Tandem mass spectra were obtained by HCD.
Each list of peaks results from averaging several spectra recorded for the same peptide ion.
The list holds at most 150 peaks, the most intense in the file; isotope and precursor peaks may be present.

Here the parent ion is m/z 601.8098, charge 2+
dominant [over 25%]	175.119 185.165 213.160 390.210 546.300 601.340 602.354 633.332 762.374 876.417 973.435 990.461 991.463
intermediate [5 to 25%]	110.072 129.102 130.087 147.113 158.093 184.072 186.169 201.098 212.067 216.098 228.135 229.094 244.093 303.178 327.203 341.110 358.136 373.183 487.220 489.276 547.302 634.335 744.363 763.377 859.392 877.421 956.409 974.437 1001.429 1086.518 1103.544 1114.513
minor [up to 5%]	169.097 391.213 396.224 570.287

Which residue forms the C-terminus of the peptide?
R, that is, arginine.

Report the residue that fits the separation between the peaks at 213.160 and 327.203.
The two peaks differ by 114.043; this matches asparagine (N), residue mass 114.043.

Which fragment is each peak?
y1-NH3 at 158.093, y1 at 175.119, a2 at 185.165, a2 iso1 at 186.169, int NN-CO at 201.098, b2 at 213.160, int SQ at 216.098, int LN at 228.135, int NN at 229.094, int NE at 244.093, y2 at 303.178, b3 at 327.203, int NNE at 358.136, y3-NH3 at 373.183, y3 at 390.210, y3 iso1 at 391.213, y9-NH3²⁺ at 487.220, y4 at 489.276, y5 at 546.300, y5 iso1 at 547.302, b5 at 570.287, y6 at 633.332, y6 iso1 at 634.335, y7-H2O at 744.363, y7 at 762.374, y7 iso1 at 763.377, y8-NH3 at 859.392, y8 at 876.417, y8 iso1 at 877.421, y9-NH3 at 973.435, y9-NH3 iso1 at 974.437, y9 at 990.461, y9 iso1 at 991.463, y10-NH3 at 1086.518, y10 at 1103.544

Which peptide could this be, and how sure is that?
VLNNESGVSQR (almost certain, 99%)

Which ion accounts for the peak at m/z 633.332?
Peak m/z 633.332 -> y6: the last 6 residues (SGVSQR), charge 1+.

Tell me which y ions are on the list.
y1, y2, y3, y4, y5, y6, y7, y8, y9 and y10.

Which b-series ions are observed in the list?
b2, b3 and b5.